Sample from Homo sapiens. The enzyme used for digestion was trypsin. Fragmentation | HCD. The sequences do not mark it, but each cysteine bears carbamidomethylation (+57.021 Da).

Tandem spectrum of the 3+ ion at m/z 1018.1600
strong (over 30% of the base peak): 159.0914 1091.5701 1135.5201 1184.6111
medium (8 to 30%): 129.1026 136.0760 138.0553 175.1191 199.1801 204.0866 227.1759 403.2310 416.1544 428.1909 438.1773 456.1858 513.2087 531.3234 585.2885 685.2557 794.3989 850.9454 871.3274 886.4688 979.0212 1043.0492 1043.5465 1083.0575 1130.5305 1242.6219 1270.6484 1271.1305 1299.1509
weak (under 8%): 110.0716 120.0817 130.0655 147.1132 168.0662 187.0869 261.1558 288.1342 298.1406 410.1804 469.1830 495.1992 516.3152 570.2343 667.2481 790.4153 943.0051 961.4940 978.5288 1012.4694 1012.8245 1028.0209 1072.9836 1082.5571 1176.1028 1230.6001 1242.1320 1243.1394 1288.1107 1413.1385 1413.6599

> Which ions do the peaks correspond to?
147.1132 y1, 261.1558 y2, 403.2310 y4, 531.3234 y5, 794.3989 y13(2+), 850.9454 y14(2+), 886.4688 y15(2+), 943.0051 y16(2+), 978.5288 y17(2+), 1043.0492 y18(2+), 1091.5701 y19(2+), 1184.6111 y20(2+), 1242.1320 y21(2+), 1270.6484 y22(2+), 1299.1509 y23(2+), 456.1858 b4, 513.2087 b5, 570.2343 b6, 685.2557 b7, 871.3274 b8, 129.1026 y1-H2O, 1082.5571 y19-H2O(2+), 1083.0575 y19-NH3(2+), 1176.1028 y20-NH3(2+), 438.1773 b4-H2O, 495.1992 b5-H2O, 667.2481 b7-H2O, 428.1909 a4, 1012.4694 p-NH3(3+), 288.1342 TW internal, 298.1406 PEA internal, 416.1544 WGGD internal, 159.0914 immonium W, 1043.5465 y18(2+) iso1

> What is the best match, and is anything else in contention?
[Gln->pyro-Glu]-QGTWGGDWPEALAISQRWQQQDKAANK
Reliability: firm, 99%

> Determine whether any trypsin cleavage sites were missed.
Missed after R17 and K23; count 2.